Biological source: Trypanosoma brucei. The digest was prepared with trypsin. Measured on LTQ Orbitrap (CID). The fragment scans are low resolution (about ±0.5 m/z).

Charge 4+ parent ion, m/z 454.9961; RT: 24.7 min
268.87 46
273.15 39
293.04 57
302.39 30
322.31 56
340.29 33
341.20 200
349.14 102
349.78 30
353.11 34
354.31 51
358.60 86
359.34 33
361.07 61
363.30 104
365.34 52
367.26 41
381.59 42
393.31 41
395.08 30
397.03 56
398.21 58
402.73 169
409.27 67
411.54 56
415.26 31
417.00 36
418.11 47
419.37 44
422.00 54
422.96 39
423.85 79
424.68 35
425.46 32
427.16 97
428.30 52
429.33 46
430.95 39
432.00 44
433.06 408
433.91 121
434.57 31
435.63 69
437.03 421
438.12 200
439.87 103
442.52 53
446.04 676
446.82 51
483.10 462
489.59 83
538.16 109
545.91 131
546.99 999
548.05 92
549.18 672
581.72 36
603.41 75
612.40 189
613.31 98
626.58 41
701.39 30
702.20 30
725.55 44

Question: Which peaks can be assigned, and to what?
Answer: 483.10 y8^2 | 546.99 y9^2 +Q | 402.73 y10^3 +I | 549.18 y14^3 | 612.40 b6 | 363.30 b7^2 +I | 427.16 b8^2 +Q | 613.31 b6+i

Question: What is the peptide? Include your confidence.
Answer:
1) GDDKPVIQVQFRGETK | 99%

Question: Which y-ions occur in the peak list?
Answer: y8, y9, y10 and y14.

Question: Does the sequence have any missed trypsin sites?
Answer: 1, on the C-terminal side of R12.

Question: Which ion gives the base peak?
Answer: m/z 546.99 is labelled y9^2, which refers to the last 9 residues (QVQFRGETK), charge 2+.

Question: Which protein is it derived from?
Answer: Heat shock 70 kDa protein 4 (P11145), residues 98 to 113.